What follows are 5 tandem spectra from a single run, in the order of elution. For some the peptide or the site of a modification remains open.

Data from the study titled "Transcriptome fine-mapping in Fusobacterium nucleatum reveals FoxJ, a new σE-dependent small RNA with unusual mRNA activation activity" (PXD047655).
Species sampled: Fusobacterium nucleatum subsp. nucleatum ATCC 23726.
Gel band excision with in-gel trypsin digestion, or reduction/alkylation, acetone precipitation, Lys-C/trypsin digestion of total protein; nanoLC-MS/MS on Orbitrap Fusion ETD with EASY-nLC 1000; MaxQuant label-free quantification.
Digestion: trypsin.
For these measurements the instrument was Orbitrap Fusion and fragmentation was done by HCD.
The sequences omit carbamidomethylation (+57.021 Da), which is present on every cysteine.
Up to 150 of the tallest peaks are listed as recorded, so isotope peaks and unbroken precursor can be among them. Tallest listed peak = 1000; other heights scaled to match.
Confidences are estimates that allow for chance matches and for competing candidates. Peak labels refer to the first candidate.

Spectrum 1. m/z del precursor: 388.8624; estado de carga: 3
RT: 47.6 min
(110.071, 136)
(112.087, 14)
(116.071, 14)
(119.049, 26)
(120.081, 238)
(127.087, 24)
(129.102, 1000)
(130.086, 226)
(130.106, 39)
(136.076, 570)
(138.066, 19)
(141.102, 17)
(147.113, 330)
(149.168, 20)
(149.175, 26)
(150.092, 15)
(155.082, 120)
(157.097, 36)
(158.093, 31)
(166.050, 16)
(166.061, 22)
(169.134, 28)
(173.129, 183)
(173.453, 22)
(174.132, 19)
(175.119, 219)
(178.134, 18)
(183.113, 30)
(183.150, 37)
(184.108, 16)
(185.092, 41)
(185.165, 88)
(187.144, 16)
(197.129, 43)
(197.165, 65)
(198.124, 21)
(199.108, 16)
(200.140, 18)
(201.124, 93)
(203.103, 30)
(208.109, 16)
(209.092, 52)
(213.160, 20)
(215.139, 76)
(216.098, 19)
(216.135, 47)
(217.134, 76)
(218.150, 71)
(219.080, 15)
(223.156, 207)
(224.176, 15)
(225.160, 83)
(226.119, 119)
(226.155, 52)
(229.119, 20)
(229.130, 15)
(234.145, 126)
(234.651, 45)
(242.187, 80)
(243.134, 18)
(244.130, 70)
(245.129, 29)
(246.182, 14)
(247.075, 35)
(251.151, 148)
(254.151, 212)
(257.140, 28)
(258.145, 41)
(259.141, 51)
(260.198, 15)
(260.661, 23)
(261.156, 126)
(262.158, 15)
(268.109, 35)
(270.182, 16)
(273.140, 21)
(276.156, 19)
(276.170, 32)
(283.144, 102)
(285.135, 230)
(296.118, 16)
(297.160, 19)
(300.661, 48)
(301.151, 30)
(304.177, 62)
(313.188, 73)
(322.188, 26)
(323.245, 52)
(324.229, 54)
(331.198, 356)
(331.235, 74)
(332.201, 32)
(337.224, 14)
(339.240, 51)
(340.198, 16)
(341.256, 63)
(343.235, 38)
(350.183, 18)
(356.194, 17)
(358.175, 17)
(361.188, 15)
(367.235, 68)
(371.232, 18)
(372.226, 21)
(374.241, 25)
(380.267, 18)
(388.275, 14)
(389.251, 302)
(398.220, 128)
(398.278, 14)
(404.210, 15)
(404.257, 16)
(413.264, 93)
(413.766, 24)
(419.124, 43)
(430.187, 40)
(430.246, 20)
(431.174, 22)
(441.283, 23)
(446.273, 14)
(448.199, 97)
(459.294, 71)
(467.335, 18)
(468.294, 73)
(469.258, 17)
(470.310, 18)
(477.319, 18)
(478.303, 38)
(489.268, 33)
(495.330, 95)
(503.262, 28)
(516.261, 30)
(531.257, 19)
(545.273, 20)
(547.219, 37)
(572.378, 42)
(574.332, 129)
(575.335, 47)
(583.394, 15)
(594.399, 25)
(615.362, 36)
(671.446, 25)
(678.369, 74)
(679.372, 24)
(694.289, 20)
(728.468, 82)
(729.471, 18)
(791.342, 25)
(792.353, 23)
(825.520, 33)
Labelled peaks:
- imm(F), 120.081
- y1-18, 129.102
- y1-17, 130.086
- y1-18+i, 130.106
- y1, 147.113
- a2, 217.134
- y2-17, 244.130
- b2, 245.129
- y2, 261.156
- y2+i, 262.158
- b5(2+), 273.140
- b3-17, 356.194
- y3, 374.241
- b4, 430.246
- y4, 489.268
- b5, 545.273
- b7, 791.342
- b7+i, 792.353
Hits:
* PFKGDMDINK (prob. 90%)
Monoisotopic mass: 1163.5645 Da; Cleavages seen: 7 of 9; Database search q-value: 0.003; Species: Fusobacterium nucleatum; Observed mass: 1163.565 Da; Specificity: one end was not made by the enzyme

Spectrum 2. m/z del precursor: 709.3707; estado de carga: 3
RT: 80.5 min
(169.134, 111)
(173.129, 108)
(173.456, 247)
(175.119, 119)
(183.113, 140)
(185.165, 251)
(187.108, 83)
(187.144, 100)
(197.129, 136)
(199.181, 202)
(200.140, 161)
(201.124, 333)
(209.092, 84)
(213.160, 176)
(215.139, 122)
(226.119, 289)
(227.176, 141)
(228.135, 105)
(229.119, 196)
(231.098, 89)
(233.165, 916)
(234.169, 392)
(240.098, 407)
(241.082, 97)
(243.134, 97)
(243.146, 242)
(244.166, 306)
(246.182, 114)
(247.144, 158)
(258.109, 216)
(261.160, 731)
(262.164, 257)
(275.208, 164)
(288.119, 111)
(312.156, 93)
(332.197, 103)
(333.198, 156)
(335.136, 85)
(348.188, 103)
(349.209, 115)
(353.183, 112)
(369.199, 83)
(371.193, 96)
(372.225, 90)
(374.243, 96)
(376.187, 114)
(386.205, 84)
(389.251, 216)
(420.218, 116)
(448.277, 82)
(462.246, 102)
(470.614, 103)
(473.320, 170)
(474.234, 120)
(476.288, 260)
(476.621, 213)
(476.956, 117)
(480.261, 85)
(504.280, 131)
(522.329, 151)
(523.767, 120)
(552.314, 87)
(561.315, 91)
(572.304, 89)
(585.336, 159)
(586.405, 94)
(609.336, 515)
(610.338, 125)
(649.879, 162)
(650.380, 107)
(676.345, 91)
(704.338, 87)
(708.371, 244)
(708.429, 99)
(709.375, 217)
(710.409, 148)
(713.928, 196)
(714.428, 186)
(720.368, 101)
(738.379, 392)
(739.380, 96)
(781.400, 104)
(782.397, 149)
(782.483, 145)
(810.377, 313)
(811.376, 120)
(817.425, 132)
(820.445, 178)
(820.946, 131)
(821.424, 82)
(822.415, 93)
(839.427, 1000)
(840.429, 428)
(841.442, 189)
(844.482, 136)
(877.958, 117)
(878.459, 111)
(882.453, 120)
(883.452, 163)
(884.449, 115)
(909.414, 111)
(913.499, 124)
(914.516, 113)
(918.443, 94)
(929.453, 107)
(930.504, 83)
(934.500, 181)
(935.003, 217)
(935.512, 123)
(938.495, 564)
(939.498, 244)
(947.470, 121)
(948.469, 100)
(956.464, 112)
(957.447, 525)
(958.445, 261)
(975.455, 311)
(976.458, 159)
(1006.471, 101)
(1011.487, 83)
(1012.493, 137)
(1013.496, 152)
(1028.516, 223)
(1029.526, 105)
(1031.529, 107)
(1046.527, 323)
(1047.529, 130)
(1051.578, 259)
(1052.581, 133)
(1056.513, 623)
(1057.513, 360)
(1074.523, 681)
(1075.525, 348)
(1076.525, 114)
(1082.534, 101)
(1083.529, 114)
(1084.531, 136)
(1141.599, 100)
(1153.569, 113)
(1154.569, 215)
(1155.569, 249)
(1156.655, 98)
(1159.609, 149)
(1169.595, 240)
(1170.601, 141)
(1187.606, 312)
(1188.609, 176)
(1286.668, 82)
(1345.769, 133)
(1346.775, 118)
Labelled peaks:
- b2-18, 240.098
- b2-17, 241.082
- b2, 258.109
- y2, 275.208
- int. TEG, 288.119
- int. GYN, 335.136
- b3-18, 353.183
- b3, 371.193
- y3-17, 372.225
- int. EFV, 376.187
- y3, 389.251
- y7(2+), 420.218
- y4, 552.314
- y5, 609.336
- y5+i, 610.338
- y6-18, 720.368
- y6, 738.379
- y6+i, 739.380
- b7-18, 810.377
- b7-18+i, 811.376
- y14(2+), 820.445
- y14(2+)+i, 820.946
- y7-18, 821.424
- y7, 839.427
- y7+i, 840.429
- y15(2+), 877.958
- y15(2+)+i, 878.459
- y16(2+), 934.500
- y16(2+)+i, 935.003
- y16(2+)+2i, 935.512
- y8, 938.495
- y8+i, 939.498
- b8-18, 957.447
- b8-18+i, 958.445
- b8, 975.455
- b8+i, 976.458
- a9, 1046.527
- a9+i, 1047.529
- y9, 1051.578
- y9+i, 1052.581
- b9-18, 1056.513
- b9-18+i, 1057.513
- b9, 1074.523
- b9+i, 1075.525
- b9+2i, 1076.525
- a10, 1159.609
- b10-18, 1169.595
- b10-18+i, 1170.601
- b10, 1187.606
- b10+i, 1188.609
- b11, 1286.668
Hits:
* EQLN(+0.98)GREFVIVTEGYNKK via the M+1 peak (prob. 90%)
Monoisotopic mass: 2124.0851 Da; Cleavages seen: 12 of 17; Species: Fusobacterium nucleatum; Observed mass: 2125.090 Da (M+1 peak)

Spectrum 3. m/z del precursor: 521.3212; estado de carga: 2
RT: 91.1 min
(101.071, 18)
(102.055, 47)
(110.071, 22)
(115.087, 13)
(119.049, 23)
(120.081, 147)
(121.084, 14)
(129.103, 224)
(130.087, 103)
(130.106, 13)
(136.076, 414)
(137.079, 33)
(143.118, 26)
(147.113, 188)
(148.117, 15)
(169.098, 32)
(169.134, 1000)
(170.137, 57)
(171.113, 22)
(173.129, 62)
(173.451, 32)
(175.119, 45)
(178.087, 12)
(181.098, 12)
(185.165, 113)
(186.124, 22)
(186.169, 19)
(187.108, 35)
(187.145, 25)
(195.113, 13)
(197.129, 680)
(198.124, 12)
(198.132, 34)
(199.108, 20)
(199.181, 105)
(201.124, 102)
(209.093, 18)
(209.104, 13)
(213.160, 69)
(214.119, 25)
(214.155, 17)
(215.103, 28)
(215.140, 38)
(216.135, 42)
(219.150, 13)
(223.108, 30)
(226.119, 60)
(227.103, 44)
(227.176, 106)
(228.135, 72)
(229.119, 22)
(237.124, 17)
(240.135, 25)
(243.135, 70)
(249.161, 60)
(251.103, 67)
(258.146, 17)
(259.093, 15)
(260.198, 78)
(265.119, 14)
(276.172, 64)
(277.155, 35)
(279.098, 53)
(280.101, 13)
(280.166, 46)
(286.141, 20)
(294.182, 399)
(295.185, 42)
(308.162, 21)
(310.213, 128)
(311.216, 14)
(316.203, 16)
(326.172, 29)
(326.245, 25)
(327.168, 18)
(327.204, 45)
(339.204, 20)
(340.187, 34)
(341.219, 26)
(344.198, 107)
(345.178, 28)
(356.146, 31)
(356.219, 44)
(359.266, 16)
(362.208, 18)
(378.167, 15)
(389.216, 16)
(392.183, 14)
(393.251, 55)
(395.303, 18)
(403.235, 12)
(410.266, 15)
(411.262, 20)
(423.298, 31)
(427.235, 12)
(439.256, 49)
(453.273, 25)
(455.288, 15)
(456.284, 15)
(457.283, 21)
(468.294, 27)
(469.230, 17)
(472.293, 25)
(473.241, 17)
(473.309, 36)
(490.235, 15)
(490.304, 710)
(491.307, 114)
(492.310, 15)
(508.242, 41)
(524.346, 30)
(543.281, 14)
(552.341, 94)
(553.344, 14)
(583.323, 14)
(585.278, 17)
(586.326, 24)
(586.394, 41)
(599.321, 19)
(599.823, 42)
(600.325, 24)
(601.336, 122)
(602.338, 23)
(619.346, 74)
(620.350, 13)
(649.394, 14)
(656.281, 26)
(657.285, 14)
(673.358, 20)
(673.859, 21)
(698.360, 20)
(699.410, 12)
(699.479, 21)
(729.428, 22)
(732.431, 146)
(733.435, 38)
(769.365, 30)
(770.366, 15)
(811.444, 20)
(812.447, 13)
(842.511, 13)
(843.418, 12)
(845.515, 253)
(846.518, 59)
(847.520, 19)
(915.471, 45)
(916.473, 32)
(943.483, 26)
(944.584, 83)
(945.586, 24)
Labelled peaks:
- imm(E), 102.055
- imm(F), 120.081
- imm(F)+i, 121.084
- y1-18, 129.103
- y1-17, 130.087
- y1-18+i, 130.106
- y1, 147.113
- y1+i, 148.117
- a2, 169.134
- a2+i, 170.137
- int. VI-28, 185.165
- int. VI-28+i, 186.169
- b2, 197.129
- b2+i, 198.132
- int. EP-28, 199.108
- int. IL-28, 199.181
- int. EP-18, 209.093
- int. VI, 213.160
- int. LE-28, 215.140
- int. EP, 227.103
- int. IL, 227.176
- int. LE, 243.135
- y2-18, 276.172
- y2-17, 277.155
- y2, 294.182
- y2+i, 295.185
- int. EPV-18, 308.162
- b3, 310.213
- b3+i, 311.216
- int. EPV, 326.172
- int. VIL, 326.245
- int. LEP, 340.187
- int. PVF, 344.198
- int. ILE, 356.219
- y3, 393.251
- a4, 395.303
- b4, 423.298
- int. LEPV, 439.256
- int. ILEP, 453.273
- int. VILE, 455.288
- y4-18, 472.293
- int. EPVF, 473.241
- y4, 490.304
- y4+i, 491.307
- y4+2i, 492.310
- a5, 524.346
- b5, 552.341
- b5+i, 553.344
- y5-18, 601.336
- y5-18+i, 602.338
- y5, 619.346
- y5+i, 620.350
- b6, 649.394
- y6, 732.431
- y6+i, 733.435
- y7, 845.515
- y7+i, 846.518
- y7+2i, 847.520
- y8, 944.584
- y8+i, 945.586
Hits:
* PVILEPVFK (prob. 99%)
Monoisotopic mass: 1040.6270 Da; Cleavages seen: 8 of 8; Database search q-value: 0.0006; Species: Fusobacterium nucleatum; Observed mass: 1040.628 Da

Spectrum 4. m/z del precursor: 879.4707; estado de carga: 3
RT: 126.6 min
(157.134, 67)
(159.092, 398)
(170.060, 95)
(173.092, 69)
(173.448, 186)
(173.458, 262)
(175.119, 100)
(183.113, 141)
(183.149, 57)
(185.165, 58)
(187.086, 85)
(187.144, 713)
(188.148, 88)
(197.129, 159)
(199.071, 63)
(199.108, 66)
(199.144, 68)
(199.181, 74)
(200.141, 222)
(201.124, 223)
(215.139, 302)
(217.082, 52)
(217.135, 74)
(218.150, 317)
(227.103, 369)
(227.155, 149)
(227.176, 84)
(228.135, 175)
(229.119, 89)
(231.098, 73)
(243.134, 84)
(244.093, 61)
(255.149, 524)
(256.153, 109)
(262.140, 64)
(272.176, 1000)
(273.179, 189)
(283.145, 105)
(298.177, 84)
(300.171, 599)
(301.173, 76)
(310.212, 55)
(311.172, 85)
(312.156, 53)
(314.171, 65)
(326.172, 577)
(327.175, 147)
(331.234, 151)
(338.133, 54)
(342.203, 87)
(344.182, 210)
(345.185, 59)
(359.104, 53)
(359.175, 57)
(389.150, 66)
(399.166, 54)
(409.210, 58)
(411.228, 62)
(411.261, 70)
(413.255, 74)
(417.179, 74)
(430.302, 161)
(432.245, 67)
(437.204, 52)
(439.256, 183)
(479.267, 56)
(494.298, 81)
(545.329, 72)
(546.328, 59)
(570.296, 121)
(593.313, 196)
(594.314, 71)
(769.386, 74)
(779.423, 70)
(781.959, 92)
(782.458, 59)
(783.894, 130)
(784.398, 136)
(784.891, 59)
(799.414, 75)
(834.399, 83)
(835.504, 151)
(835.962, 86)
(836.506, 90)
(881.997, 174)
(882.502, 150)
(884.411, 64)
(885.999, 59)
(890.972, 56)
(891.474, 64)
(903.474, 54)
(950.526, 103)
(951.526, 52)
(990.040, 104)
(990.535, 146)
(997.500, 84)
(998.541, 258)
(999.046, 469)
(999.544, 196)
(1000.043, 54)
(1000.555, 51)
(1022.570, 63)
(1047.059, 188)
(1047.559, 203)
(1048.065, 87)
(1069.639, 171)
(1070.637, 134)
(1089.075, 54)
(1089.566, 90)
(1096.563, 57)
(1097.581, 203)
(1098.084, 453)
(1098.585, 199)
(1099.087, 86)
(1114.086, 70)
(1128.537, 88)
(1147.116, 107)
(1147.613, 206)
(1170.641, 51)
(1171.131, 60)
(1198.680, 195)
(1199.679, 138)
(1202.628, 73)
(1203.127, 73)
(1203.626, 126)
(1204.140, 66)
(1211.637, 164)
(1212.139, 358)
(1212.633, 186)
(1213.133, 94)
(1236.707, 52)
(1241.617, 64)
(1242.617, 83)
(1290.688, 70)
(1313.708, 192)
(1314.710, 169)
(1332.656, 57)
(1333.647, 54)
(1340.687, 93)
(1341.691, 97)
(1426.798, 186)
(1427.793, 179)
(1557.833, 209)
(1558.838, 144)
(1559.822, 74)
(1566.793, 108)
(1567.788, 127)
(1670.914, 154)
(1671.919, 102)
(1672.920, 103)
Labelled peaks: no assignments
Hits: no confident match
Observed mass: 2635.390 Da

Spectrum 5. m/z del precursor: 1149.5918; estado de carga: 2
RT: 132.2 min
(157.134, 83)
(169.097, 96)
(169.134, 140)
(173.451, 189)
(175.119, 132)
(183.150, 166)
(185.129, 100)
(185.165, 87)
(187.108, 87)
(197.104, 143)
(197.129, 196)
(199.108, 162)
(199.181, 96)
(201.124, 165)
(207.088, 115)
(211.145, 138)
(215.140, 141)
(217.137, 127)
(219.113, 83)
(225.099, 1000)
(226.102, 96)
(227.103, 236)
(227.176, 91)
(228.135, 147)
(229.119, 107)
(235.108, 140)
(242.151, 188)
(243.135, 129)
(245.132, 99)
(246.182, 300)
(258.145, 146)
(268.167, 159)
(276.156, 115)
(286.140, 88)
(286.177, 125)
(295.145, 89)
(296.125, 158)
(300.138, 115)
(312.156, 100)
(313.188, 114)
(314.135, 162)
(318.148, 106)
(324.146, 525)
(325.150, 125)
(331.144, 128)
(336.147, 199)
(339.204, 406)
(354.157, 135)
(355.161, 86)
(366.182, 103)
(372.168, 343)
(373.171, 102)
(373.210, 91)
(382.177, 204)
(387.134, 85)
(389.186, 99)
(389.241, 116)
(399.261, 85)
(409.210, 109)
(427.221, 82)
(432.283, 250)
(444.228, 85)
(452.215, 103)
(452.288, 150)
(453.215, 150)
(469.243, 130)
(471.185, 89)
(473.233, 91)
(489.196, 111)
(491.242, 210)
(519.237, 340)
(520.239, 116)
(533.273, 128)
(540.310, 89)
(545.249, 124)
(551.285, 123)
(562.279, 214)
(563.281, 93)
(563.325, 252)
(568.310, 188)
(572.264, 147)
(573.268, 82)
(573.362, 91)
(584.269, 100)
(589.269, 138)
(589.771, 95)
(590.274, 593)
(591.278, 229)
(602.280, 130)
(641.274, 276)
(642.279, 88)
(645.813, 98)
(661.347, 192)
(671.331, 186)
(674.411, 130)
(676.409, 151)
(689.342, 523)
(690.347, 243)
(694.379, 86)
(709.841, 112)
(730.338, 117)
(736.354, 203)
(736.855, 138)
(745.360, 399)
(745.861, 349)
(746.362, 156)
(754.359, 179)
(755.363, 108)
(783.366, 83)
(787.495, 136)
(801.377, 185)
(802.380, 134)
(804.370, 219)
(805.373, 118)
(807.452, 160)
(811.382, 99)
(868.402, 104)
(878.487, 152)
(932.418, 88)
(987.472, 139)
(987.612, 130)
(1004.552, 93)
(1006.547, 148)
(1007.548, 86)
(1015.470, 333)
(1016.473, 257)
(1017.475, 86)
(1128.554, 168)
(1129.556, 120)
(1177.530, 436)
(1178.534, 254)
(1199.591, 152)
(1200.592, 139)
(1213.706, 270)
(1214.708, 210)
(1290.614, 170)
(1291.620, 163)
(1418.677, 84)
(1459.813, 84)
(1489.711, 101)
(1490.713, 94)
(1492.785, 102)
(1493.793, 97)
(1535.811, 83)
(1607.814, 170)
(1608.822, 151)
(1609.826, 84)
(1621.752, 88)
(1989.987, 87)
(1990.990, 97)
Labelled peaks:
- a2, 197.104
- b2-18, 207.088
- b2, 225.099
- b2+i, 226.102
- int. GAI, 242.151
- y2, 246.182
- int. SVV-18, 268.167
- int. AVN(+0.98), 286.140
- int. SVV, 286.177
- int. MSV-18, 300.138
- int. AIQ, 313.188
- int. MSV, 318.148
- int. QAM, 331.144
- b3-18, 354.157
- int. FFA, 366.182
- b3, 372.168
- int. VN(+0.98)GT, 373.171
- int. SFF, 382.177
- y4, 432.283
- int. IQAM, 444.228
- int. SFFA, 453.215
- a4, 491.242
- b4, 519.237
- b4+i, 520.239
- a5, 562.279
- a5+i, 563.281
- y5, 563.325
- b5-18, 572.264
- b5-18+i, 573.268
- b12(2+), 589.269
- b12(2+)+i, 589.771
- b5, 590.274
- b5+i, 591.278
- b13(2+), 645.813
- a6, 661.347
- b6-18, 671.331
- y6, 676.409
- b6, 689.342
- b6+i, 690.347
- b14(2+), 709.841
- b15-18(2+), 736.354
- b15-18(2+)+i, 736.855
- b15(2+), 745.360
- b15(2+)+i, 745.861
- b15(2+)+2i, 746.362
- b7, 804.370
- b7+i, 805.373
- y7, 807.452
- y8, 878.487
- y9, 1006.547
- y9+i, 1007.548
- b12, 1177.530
- b12+i, 1178.534
- b13, 1290.614
- b13+i, 1291.620
- b14, 1418.677
- b15, 1489.711
- b15+i, 1490.713
- y15, 1492.785
- y15+i, 1493.793
- y16, 1607.814
- y16+i, 1608.822
- y16+2i, 1609.826
Hits:
* HSFFAVN(+0.98)GTSGAIQAMIMSVVK via the M+2 peak (prob. 90%)
Monoisotopic mass: 2295.1392 Da; Cleavages seen: 14 of 21; Species: Fusobacterium nucleatum; Observed mass: 2297.169 Da (M+2 peak)